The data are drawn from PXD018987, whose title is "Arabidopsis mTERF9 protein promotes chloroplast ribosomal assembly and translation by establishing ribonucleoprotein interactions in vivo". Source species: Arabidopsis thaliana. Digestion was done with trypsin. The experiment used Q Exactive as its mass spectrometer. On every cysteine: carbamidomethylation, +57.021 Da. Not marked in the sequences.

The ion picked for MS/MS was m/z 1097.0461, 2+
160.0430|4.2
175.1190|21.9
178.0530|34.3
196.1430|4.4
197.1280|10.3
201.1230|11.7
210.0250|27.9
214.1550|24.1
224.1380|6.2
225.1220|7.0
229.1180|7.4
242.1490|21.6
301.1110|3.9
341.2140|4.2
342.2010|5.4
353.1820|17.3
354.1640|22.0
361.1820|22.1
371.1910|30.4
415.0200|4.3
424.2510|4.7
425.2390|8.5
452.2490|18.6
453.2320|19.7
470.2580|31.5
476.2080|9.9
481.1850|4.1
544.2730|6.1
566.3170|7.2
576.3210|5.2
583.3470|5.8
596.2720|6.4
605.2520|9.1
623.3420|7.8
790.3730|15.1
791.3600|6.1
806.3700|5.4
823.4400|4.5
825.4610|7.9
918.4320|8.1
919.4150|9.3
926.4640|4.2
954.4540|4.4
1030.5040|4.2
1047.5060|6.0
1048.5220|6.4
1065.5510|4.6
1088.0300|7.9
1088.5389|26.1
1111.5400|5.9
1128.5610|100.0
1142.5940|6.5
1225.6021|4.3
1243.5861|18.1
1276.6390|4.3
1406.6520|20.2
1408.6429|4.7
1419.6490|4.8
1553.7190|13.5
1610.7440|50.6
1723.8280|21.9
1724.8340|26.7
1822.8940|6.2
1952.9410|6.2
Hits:
1. QIEVLGFYDPLQGKEDADR - 99%
PTMs: none; Elemental formula: C97H149N25O33; Calculated monoisotopic mass: 2192.0750 Da; Precursor mass error: +1.2 ppm; Share of listed intensity explained: 75%; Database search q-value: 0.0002; Measured neutral mass: 2192.078 Da; Order not shown by the fragments: Q1-I2, P10-L11, G13-K14, A17-D18
Interpreted peaks: 175.1190 (y1), 201.1230 (internal-EV-CO), 214.1550 (a2), 224.1380 (b2-H2O), 225.1220 (b2-NH3), 229.1180 (internal-EV), 242.1490 (b2), 342.2010 (internal-IEV), 353.1820 (b3-H2O), 354.1640 (b3-NH3), 361.1820 (y3), 371.1910 (b3), 452.2490 (b4-H2O), 453.2320 (b4-NH3), 470.2580 (b4), 476.2080 (y4), 566.3170 (b5-NH3), 583.3470 (b5), 605.2520 (y5), 623.3420 (b6-NH3), 790.3730 (y7), 918.4320 (y8), 1047.5060 (b9-H2O), 1088.0300 (precursor-H2O++), 1088.5389 (precursor-NH3++), 1111.5400 (y10-NH3), 1128.5610 (y10), 1243.5861 (y11), 1406.6520 (y12), 1553.7190 (y13), 1610.7440 (y14), 1723.8280 (y15), 1724.8340 (y15 isotope), 1822.8940 (y16)